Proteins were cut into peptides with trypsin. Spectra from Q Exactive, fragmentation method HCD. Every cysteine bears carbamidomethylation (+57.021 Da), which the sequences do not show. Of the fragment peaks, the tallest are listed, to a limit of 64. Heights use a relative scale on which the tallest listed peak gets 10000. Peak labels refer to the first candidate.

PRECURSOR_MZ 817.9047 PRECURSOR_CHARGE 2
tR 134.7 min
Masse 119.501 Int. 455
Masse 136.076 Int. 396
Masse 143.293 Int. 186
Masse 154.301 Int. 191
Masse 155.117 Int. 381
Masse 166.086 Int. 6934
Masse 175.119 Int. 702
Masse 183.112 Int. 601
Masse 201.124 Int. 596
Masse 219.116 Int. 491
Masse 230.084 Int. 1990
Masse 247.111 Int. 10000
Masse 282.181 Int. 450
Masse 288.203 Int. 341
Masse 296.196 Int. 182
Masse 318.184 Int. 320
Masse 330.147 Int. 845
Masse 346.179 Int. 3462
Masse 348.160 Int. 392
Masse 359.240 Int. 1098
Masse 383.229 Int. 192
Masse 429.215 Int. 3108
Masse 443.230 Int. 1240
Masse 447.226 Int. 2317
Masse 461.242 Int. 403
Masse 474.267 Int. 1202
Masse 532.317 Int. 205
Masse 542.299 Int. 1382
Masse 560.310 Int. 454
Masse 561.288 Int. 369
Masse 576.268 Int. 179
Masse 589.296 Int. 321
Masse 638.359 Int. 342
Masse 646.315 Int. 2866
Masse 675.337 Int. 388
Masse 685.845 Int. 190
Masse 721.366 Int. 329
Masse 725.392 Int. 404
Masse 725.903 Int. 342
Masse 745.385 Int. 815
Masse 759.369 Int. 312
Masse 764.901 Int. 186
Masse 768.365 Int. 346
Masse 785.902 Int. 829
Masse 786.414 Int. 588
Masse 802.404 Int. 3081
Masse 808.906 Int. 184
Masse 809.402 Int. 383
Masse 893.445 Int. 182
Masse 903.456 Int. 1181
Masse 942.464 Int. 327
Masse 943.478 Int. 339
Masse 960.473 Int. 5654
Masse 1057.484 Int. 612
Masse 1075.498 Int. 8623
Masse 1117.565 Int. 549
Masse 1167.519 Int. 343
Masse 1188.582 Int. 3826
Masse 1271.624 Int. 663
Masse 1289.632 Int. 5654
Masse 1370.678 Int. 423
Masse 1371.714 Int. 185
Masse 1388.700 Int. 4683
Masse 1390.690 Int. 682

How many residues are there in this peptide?
Residue count: 16.

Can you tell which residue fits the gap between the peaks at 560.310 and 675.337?
Gap 115.027: aspartate (D), residue mass 115.027.

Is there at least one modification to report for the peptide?
Yes, the peptide is modified: oxidation on M2.

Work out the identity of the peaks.
175.119	y1 +R
288.203	y2 +L
359.240	y3 +A
474.267	y4 +D
589.296	y5 +D
646.315	y6 +G
745.385	y7 +V
802.404	y8 +G
903.456	y9 +T
960.473	y10 +G
1075.498	y11 +D
1188.582	y12 +I
1289.632	y13 +T
1388.700	y14 +V
768.365	y15++ +M[Oxidation]
247.111	b2 +VM[Oxidation]
346.179	b3 +V
447.226	b4 +T
560.310	b5 +I
675.337	b6 +D
942.464	y10-H2O
1057.484	y11-H2O
1271.624	y13-H2O
1370.678	y14-H2O
685.845	y14-H2O++
759.369	y15-H2O++
183.112	b2-CH4SO
282.181	b3-CH4SO
383.229	b4-CH4SO
429.215	b4-H2O
542.299	b5-H2O
219.116	a2
318.184	a3
532.317	a5
785.902	precursor-CH4SO++
808.906	precursor-H2O++
201.124	int. VT
330.147	int. M[Oxidation]VT-H2O
348.160	int. M[Oxidation]VT
461.242	int. M[Oxidation]VTI

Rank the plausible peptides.
  VM[Oxidation]VTIDGTGVGDDALR: 0.99